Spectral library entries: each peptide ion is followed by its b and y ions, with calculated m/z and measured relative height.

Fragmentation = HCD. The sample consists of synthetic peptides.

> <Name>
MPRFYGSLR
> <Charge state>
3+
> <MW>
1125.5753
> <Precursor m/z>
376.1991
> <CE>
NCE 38
(175.1190, 85) "y1+"
(288.2030, 12) "y2+"
(375.2350, 12) "y3+"
(385.2016, 11) "b3+"
(432.2565, 51) "y4+"
(449.7483, 13) "y7++"
(498.2747, 100) "y8++"
(532.2701, 1) "b4+"
(595.3198, 34) "y5+"
(742.3882, 65) "y6+"

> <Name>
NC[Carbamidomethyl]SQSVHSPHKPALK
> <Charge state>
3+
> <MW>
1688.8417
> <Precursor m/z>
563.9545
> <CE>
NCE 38
(147.1128, 40) "y1+"
(260.1969, 25) "y2+"
(275.0808, 33) "b2+"
(331.2340, 6) "y3+"
(347.2239, 6) "y6++"
(362.1129, 4) "b3+"
(395.7503, 10) "y7++"
(428.2867, 100) "y4+"
(439.2664, 9) "y8++"
(507.7958, 20) "y9++"
(556.3817, 20) "y5+"
(557.3300, 7) "y10++"
(600.8460, 20) "y11++"
(664.8753, 6) "y12++"
(693.4406, 14) "y6+"
(708.3913, 30) "y13++"
(788.4067, 8) "y14++"
(790.4934, 39) "y7+"
(877.5254, 25) "y8+"
(1014.5844, 17) "y9+"
(1200.6848, 6) "y11+"

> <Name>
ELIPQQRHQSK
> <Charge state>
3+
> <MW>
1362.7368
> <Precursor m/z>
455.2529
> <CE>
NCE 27
(243.1339, 4) "b2+"
(456.2439, 2) "y7++"
(504.7703, 100) "y8++"
(561.3123, 11) "y9++"

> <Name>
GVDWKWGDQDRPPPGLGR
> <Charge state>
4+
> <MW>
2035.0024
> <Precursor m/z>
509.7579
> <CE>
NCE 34
(157.0972, 14) "b2+"
(175.1190, 5) "y1+"
(232.1404, 2) "y2+"
(272.1241, 2) "b3+"
(345.2245, 1) "y3+"
(347.2057, 2) "y7++"
(402.2459, 4) "y4+"
(425.2563, 12) "y8++"
(482.7698, 3) "y9++"
(499.2987, 6) "y5+"
(526.9427, 15) "y14+++"
(546.7991, 21) "y10++"
(588.9691, 6) "y15+++"
(594.2595, 2) "b10++"
(596.3515, 2) "y6+"
(604.3126, 5) "y11++"
(621.3042, 1) "b17+++"
(627.3115, 11) "y16+++"
(632.8233, 44) "y12++"
(672.3100, 3) "b11++"
(693.4042, 13) "y7+"
(725.8629, 100) "y13++"
(789.9104, 23) "y14++"

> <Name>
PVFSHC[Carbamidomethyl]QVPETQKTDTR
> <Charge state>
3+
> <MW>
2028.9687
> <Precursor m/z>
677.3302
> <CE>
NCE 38
(175.1190, 31) "y1+"
(197.1284, 21) "b2+"
(276.1666, 100) "y2+"
(364.6629, 6) "b6++"
(391.1936, 6) "y3+"
(428.6922, 15) "b7++"
(492.2412, 15) "y4+"
(538.2725, 5) "y9++"
(568.2878, 11) "b5+"
(620.3362, 17) "y5+"
(728.3185, 7) "b6+"
(748.3948, 6) "y6+"
(800.3808, 11) "y13++"
(849.4424, 21) "y7+"
(856.3770, 23) "b7+"
(955.4454, 11) "b8+"
(978.4850, 12) "y8+"
(1075.5378, 69) "y9+"
(1462.6954, 5) "y12+"

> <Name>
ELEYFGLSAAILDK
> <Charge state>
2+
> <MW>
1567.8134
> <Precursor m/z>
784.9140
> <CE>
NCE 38
(147.1128, 95) "y1+"
(243.1339, 100) "b2+"
(262.1397, 74) "y2+"
(372.1765, 50) "b3+"
(375.2238, 100) "y3+"
(488.3079, 59) "y4+"
(559.3450, 70) "y5+"
(630.3821, 40) "y6+"
(717.4141, 58) "y7+"
(830.4982, 11) "y8+"
(887.5197, 80) "y9+"
(1034.5880, 43) "y10+"
(1197.6514, 16) "y11+"

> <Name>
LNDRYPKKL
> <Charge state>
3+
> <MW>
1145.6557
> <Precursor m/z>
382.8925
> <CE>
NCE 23
(132.1019, 3) "y1+"
(228.1343, 2) "b2+"
(243.1759, 1) "y4++"
(260.1969, 5) "y2+"
(343.1612, 4) "b3+"
(402.7581, 12) "y6++"
(460.2716, 19) "y7++"
(485.3446, 2) "y4+"
(499.2623, 2) "b4+"
(508.2878, 8) "b8++"
(517.2931, 100) "y8++"
(662.3256, 2) "b5+"
(887.4734, 3) "b7+"

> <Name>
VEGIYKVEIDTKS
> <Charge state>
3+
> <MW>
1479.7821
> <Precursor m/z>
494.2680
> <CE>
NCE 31
(106.0499, 17) "y1+"
(229.1183, 98) "b2+"
(234.1448, 40) "y2+"
(286.1397, 25) "b3+"
(335.1925, 69) "y3+"
(399.2238, 4) "b4+"
(450.2195, 25) "y4+"
(460.2584, 12) "y8++"
(541.7900, 38) "y9++"
(563.3035, 22) "y5+"
(598.3321, 10) "y10++"
(626.8428, 100) "y11++"
(690.3821, 28) "b6+"
(691.3641, 57) "y12++"
(692.3461, 33) "y6+"
(791.4146, 40) "y7+"
(918.4931, 27) "b8+"
(919.5095, 31) "y8+"
(1082.5729, 17) "y9+"

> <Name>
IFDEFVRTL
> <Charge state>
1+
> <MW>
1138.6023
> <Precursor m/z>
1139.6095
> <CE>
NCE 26
(389.2507, 4) "y3+"
(488.3191, 4) "y4+"
(505.2293, 5) "b4+"
(635.3875, 20) "y5+"
(652.2977, 6) "b5+"
(764.4301, 100) "y6+"
(879.4570, 8) "y7+"
(907.4672, 24) "b7+"
(1008.5149, 14) "b8+"
(1026.5255, 31) "y8+"

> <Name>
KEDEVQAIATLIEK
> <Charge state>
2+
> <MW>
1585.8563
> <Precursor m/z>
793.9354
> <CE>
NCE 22
(147.1128, 51) "y1+"
(258.1448, 55) "b2+"
(276.1554, 100) "y2+"
(373.1718, 55) "b3+"
(389.2395, 50) "y3+"
(502.2144, 35) "b4+"
(502.3235, 24) "y4+"
(543.2773, 19) "b10++"
(599.8193, 13) "b11++"
(601.2828, 79) "b5+"
(603.3712, 36) "y5+"
(674.4083, 89) "y6+"
(720.8827, 15) "b13++"
(729.3414, 56) "b6+"
(729.8879, 18) "y13++"
(787.4924, 54) "y7+"
(800.3785, 35) "b7+"
(858.5295, 73) "y8+"
(913.4625, 62) "b8+"
(984.4996, 27) "b9+"
(986.5881, 71) "y9+"
(1085.6565, 31) "y10+"
(1198.6313, 32) "b11+"
(1311.7155, 48) "b12+"
(1329.7261, 44) "y12+"
(1440.7581, 33) "b13+"
(1458.7687, 49) "y13+"

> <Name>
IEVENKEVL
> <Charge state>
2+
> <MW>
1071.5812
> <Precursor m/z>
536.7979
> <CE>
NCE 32
(132.1019, 27) "y1+"
(231.1703, 9) "y2+"
(243.1339, 100) "b2+"
(342.2024, 6) "b3+"
(421.7163, 3) "b7++"
(471.2505, 30) "b8++"
(480.2558, 3) "y8++"
(488.3079, 9) "y4+"
(585.2878, 3) "b5+"
(602.3508, 15) "y5+"
(713.3828, 13) "b6+"
(731.3934, 20) "y6+"
(830.4618, 37) "y7+"
(842.4254, 30) "b7+"
(941.4938, 14) "b8+"
(959.5044, 14) "y8+"

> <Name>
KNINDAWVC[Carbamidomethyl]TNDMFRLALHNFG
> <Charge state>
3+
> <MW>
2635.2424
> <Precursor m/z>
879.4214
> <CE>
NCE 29
(223.1077, 11) "y2+"
(243.1452, 16) "b2+"
(337.1506, 16) "y3+"
(356.2292, 21) "b3+"
(470.2722, 11) "b4+"
(474.2096, 47) "y4+"
(585.2991, 32) "b5+"
(587.2936, 16) "y5+"
(603.3160, 11) "y10++"
(656.3362, 26) "b6+"
(658.3307, 11) "y6+"
(842.4155, 21) "b7+"
(848.3901, 26) "y14++"
(897.9244, 32) "y15++"
(927.5159, 5) "y8+"
(933.4247, 11) "b15++"
(941.4839, 16) "b8+"
(990.9640, 21) "y16++"
(1025.4854, 37) "b17++"
(1026.4825, 37) "y17++"
(1082.0273, 100) "b18++"
(1083.9961, 16) "y18++"
(1141.0175, 32) "y19++"
(1150.5568, 37) "b19++"
(1197.5596, 21) "y20++"
(1205.6248, 5) "y10+"
(1207.5782, 11) "b20++"
(1254.5809, 21) "y21++"

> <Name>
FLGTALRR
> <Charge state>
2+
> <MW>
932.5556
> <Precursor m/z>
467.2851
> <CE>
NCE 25
(175.1190, 90) "y1+"
(261.1598, 59) "b2+"
(308.6981, 8) "y5++"
(318.1812, 10) "b3+"
(331.2201, 8) "y2+"
(337.2088, 44) "y6++"
(393.7509, 51) "y7++"
(419.2289, 4) "b4+"
(444.3041, 11) "y3+"
(490.2660, 5) "b5+"
(515.3412, 18) "y4+"
(616.3889, 9) "y5+"
(673.4104, 100) "y6+"
(759.4512, 73) "b7+"
(786.4944, 8) "y7+"